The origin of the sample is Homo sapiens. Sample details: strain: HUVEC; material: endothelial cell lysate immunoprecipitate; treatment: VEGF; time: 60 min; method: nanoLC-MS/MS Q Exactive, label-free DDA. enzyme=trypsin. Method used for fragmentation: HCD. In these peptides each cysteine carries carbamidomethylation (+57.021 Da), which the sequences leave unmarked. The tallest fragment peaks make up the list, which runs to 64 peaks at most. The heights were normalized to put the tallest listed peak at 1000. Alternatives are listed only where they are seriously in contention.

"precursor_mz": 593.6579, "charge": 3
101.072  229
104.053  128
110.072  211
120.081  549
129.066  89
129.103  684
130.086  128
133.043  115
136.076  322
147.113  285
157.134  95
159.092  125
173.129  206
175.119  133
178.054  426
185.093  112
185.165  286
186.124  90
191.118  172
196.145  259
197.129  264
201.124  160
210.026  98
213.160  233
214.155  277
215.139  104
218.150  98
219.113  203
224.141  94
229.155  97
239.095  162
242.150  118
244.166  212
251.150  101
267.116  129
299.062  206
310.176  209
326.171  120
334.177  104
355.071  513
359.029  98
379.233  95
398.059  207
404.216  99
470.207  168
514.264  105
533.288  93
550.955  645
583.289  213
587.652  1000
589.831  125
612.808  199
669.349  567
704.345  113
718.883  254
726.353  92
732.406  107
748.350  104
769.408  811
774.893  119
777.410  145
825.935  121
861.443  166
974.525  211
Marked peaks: a(1) at 101.072 | y(1)-H2O at 129.103 | y(1)-NH3 at 130.086 | immonium C(cam) at 133.043 | immonium Y at 136.076 | y(1) at 147.113 | a(2) at 214.155 | b(2)-H2O at 224.141 | b(2) at 242.150 | y(2) at 310.176 | b(3)-NH3 at 326.171 | y(3) at 470.207 | int. IRED at 514.264 | b(9)-H2O 2+ at 533.288 | y(4) at 583.289 | prec-H2O 3+ at 587.652 | b(10)-H2O 2+ at 589.831 | y(9) 2+ at 612.808 | y(10) 2+ at 669.349 | y(11) 2+ at 718.883 | y(12) 2+ at 769.408
Best candidate: QLTVIREDQLLCYK (prob. 99%)
Modified residues: only the fixed ones; Chemical formula: C78H131N21O24S; Theoretical neutral mass: 1777.9397 Da; Precursor mass error: +6.9 ppm; Bond coverage: 8 of 13; From protein: Actin filament-associated protein 1-like 1 (AFAP1L1, Q8TED9); Position in protein: 239-252; Organism: Homo sapiens